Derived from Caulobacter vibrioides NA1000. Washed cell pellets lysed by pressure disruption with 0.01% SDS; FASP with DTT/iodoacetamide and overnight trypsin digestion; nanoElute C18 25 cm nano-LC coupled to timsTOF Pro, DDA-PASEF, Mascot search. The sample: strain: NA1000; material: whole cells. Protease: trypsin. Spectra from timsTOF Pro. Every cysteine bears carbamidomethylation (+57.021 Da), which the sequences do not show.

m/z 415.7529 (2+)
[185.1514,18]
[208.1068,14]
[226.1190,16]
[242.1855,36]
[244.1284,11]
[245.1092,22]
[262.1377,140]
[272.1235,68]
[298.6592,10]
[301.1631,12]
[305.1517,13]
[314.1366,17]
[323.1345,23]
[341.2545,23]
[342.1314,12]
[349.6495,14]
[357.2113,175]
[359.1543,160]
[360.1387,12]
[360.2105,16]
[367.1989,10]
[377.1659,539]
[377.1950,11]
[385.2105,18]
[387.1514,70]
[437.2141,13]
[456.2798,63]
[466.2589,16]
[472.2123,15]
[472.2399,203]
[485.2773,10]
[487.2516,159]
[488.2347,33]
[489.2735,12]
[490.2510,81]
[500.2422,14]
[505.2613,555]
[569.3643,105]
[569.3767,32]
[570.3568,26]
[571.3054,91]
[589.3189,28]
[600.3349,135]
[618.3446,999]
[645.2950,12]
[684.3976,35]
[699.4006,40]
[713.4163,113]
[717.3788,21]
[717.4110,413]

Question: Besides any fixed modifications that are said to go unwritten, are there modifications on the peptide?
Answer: No modification to report.

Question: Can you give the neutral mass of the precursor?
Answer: Applying (m/z − 1.00728) × 2 yields 829.491 Da.

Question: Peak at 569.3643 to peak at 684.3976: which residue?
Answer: The difference is 115.0333, which corresponds to aspartate (D), residue mass 115.0269.

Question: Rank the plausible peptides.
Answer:
* LVLKDDK, firm, 99%

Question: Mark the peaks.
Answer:
242.1855,int LK
244.1284,y2-H2O
245.1092,y2-NH3
262.1377,y2
301.1631,y5-NH3++
341.2545,int VLK
357.2113,int LKD
359.1543,y3-H2O
360.1387,y3-NH3
377.1659,y3
456.2798,int VLKD
472.2399,int LKDD
487.2516,y4-H2O
488.2347,y4-NH3
505.2613,y4
569.3643,b5
600.3349,y5-H2O
618.3446,y5
684.3976,b6
699.4006,y6-H2O
717.4110,y6

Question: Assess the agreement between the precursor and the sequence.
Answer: Against the calculated m/z of 415.7527, the error is +0.4 ppm.

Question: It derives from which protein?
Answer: Glucose / sorbosone dehydrogenase (CCNA_01575, A0A0H3C7S1), residues 358 to 364.

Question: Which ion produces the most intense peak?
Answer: Identity of m/z 618.3446: y5 - the last 5 residues (LKDDK), charge 1+.